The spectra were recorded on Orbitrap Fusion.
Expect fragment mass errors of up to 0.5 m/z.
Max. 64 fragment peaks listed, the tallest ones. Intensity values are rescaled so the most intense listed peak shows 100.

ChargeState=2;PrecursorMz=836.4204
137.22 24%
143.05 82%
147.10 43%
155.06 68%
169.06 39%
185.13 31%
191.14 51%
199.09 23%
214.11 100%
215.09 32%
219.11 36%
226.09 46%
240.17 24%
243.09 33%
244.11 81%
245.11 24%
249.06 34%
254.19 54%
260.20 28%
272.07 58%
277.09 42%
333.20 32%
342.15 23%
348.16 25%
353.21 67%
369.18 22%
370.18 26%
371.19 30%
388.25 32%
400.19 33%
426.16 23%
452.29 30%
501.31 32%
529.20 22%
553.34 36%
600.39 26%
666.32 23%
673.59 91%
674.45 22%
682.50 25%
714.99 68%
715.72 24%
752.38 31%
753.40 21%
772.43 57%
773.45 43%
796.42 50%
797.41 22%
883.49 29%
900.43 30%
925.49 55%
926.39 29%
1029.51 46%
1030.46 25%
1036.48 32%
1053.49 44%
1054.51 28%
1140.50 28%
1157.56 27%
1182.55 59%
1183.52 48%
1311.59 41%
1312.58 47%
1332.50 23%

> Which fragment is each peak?
b2 at 143.05, y1 at 155.06, b3 at 214.11, y2 at 254.19, y3 at 353.21, y4 at 452.29, y5 at 553.34, y6 at 682.50, y7 at 796.42, y7 iso1 at 797.41, y8 at 925.49, y8 iso1 at 926.39, y9 at 1053.49, y9 iso1 at 1054.51, y10 at 1182.55, y10 iso1 at 1183.52, y11 at 1311.59

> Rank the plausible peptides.
AAAFEEQENETVVVK(+8.01)
Assignment confidence: almost certain, 99%

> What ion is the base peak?
The ion b3 accounts for m/z 214.11: the first 3 residues (AAA), charge 1+.

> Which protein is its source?
Talin-1 (TLN1, Q9Y490), residues 2477 to 2491.

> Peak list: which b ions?
b2 and b3.

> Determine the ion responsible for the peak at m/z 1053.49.
The ion at m/z 1053.49 is y9, corresponding to the last 9 residues (QENETVVVK), charge 1+.